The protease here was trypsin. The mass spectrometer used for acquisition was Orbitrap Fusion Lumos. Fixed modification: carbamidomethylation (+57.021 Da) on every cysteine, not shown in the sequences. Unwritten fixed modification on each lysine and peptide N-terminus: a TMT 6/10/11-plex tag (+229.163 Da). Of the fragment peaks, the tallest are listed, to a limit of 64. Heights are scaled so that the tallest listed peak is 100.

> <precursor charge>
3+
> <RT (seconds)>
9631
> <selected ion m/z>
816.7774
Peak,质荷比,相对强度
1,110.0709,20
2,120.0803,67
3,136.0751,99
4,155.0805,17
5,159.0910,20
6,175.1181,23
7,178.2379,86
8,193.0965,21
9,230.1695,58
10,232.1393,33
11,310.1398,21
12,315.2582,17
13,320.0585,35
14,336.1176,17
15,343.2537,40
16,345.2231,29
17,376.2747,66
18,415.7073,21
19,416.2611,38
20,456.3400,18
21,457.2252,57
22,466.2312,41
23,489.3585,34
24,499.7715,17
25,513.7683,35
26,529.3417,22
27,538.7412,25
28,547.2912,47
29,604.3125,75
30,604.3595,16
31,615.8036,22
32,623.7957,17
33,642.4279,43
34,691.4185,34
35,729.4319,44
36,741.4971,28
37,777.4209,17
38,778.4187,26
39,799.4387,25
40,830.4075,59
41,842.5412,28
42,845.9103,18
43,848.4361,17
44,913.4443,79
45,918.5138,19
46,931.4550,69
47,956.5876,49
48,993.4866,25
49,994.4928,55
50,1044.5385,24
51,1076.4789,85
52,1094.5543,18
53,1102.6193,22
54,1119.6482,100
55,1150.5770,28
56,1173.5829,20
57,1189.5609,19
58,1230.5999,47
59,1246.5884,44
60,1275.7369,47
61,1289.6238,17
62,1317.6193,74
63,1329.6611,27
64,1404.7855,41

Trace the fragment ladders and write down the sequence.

The precursor, m/z 816.7774 with charge state 3+, has neutral mass 2447.310 Da.

For the y series, read from the C-terminus and start from water plus a proton (19.018):
y1 175.1181: +156.1003 = R
y2 232.1393: +57.0212 = G
y3 345.2231: +113.0838 = L/I
y4 416.2611: +71.0380 = A
y5 529.3417: +113.0806 = L/I
y6 642.4279: +113.0862 = L/I
y7 741.4971: +99.0692 = V
y8 842.5412: +101.0441 = T
y9 956.5876: +114.0464 = N
y10 1119.6482: +163.0606 = Y
y ion 1275.7369: +156.0887 = a gap that may be R, or G + V (this step gives no order)
y ion 1404.7855: +129.0486 = E
Remaining mass between the last y ion and MH+: 1043.53 = a stretch of undetermined residues

b ladder, read from the N-terminal end, beginning with a proton (1.007):
b ion 547.2912: +546.2839 = a gap that may be M + W, after taking off the terminal +229.16 (this step gives no order)
b ion 604.3125: +57.0213 = G
b ion 830.4075: +226.0950 = a gap that may be E + P (this step gives no order)
b ion 931.4550: +101.0475 = T
b ion 1044.5385: +113.0835 = L/I
b ion 1173.5829: +129.0444 = E
b ion 1230.5999: +57.0170 = G
b ion 1329.6611: +99.0612 = V

Partial sequence: [546.2839]G[226.0950]TLEGVYNTVLLALGR. I and L are not distinguished.

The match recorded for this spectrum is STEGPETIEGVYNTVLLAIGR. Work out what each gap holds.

546.2839: [TMT6plex]-STE, 546.285 by calculation
226.0950: PE, 226.095 by calculation
Calculated mass 2447.311 Da; observed 2447.310 Da.

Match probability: 0.99
Marked peaks:
175.12: y1
232.14: y2
345.22: y3
416.26: y4
529.34: y5
642.43: y6
741.50: y7
842.54: y8
956.59: y9
1119.65: y10
1275.74: y12
1404.79: y13
547.29: b3
604.31: b4
830.41: b6
931.46: b7
1044.54: b8
1173.58: b9
1230.60: b10
1329.66: b11
1102.62: y10-NH3
913.44: b7-H2O
155.08: GP internal
136.08: immonium Y
230.17: cleaved tag